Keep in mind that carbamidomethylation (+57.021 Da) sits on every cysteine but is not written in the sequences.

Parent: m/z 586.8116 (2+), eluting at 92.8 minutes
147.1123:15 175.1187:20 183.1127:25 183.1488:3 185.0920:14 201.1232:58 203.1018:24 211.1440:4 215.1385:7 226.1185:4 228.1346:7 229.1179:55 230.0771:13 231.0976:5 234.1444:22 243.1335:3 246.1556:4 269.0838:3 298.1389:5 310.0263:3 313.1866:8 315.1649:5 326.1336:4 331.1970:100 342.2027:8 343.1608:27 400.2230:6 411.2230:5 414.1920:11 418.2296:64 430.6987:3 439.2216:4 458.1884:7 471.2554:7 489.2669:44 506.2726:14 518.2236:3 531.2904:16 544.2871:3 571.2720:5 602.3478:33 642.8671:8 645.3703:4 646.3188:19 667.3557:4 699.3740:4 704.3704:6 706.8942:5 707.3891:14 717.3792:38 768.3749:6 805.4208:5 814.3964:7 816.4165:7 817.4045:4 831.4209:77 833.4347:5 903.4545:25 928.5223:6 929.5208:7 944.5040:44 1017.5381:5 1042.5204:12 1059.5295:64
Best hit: IDLNDLASPSK [0.50]; IDINDLASPSK [0.50]
Explained peaks for the first candidate:
- 331.20: y3
- 831.42: y8
- 418.23: y4
- 1059.53: y10
- 201.12: a2
- 229.12: b2
- 489.27: y5
- 944.50: y9
- 717.38: y7
- 602.35: y6
- 343.16: int DLN
- 234.14: y2
- 147.11: y1
- 185.09: int SP
- 230.08: int ND
- 313.19: y3-H2O
- 342.20: b3
- 814.40: y8-NH3
- 458.19: int DLND
- 228.13: int LN
- 471.26: y5-H2O
- 400.22: y4-H2O
- 571.27: b5
- 439.22: b4-NH3
Likely interfering peptide: TEGDKPILSGIDNLER/3 at m/z 586.31, with y1 175.12, b2 231.10, y4 531.29, y5 646.32, y7 816.42, y8 903.45

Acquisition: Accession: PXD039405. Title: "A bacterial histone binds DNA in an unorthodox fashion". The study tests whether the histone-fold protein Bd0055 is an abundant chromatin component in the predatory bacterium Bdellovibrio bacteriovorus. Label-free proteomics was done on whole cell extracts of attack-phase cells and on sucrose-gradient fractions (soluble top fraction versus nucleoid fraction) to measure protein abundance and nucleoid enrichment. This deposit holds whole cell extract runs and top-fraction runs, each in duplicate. The enzyme used for digestion was trypsin. Spectra were acquired by HCD fragmentation.